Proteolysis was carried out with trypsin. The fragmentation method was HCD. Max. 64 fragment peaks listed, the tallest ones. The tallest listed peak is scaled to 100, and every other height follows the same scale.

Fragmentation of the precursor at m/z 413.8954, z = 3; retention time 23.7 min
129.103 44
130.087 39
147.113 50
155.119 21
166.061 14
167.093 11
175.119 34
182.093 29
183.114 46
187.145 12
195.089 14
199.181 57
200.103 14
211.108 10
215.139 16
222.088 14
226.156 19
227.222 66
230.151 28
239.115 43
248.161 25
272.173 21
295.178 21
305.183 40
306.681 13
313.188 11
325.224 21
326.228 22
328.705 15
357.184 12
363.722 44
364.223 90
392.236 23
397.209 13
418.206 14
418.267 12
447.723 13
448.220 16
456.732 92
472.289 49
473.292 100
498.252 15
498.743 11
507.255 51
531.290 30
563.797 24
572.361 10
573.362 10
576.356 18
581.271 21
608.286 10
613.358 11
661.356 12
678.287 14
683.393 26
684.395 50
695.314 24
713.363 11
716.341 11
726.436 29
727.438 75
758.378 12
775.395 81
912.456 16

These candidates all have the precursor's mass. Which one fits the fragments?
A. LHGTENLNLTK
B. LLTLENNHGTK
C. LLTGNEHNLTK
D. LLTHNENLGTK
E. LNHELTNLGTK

The answer is D. Count the b and y ions that match: 3 for A, 8 for B, 7 for C, 10 for D and 5 for E.

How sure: 99%
What each peak is: 456.732 y8++ | 775.395 y7 | 199.181 a2 | 507.255 y9++ | 147.113 y1 | 129.103 y1-H2O | 305.183 y3 | 130.087 y1-NH3 | 230.151 y2-H2O | 248.161 y2 | 563.797 y10++ | 912.456 y8 | 448.220 y8-NH3++ | 498.252 y9-H2O++ | 447.723 y8-H2O++ | 418.267 y4 | 661.356 y6 | 498.743 y9-NH3++